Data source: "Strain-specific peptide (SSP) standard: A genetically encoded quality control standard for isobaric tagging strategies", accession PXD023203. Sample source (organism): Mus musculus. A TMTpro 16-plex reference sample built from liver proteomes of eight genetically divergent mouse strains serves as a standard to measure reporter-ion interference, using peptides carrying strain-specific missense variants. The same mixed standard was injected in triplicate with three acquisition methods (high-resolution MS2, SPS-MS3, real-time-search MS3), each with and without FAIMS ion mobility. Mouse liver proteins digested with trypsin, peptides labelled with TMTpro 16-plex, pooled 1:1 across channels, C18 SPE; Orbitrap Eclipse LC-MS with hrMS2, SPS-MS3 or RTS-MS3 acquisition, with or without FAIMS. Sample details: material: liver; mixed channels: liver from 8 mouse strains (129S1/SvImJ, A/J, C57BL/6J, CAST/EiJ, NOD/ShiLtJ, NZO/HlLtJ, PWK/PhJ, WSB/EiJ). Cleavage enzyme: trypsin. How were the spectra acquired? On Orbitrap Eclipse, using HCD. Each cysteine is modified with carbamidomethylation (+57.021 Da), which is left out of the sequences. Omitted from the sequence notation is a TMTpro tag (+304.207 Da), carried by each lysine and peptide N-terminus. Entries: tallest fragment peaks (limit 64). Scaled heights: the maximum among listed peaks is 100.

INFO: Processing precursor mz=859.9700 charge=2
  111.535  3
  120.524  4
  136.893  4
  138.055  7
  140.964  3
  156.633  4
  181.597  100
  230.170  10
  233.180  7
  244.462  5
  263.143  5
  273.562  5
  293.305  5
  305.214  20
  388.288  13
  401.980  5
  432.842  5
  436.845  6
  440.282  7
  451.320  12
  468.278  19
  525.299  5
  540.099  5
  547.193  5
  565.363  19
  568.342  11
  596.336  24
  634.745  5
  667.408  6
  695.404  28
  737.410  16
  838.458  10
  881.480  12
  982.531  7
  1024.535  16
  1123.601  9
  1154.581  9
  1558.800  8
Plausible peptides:
* YGAVWTGDNK: 99%
PTMs: only the fixed ones
Calculated mass: 1717.9285 Da
Share of listed intensity explained: 52%
Bond coverage: 8 of 9
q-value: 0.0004
Protein: Neutral alpha-glucosidase C (Ganc, Q8BVW0)
Neutral mass: 1717.925 Da
Residues whose order the peaks leave open: G7-D8
Annotated peaks: cleaved tag = 305.214 | a1 = 440.282 | y1 = 451.320 | b1 = 468.278 | b2 = 525.299 | y2 = 565.363 | a3 = 568.342 | b3 = 596.336 | a4 = 667.408 | b4 = 695.404 | y4 = 737.410 | y5 = 838.458 | b5 = 881.480 | b6 = 982.531 | y6 = 1024.535 | y7 = 1123.601 | b8 = 1154.581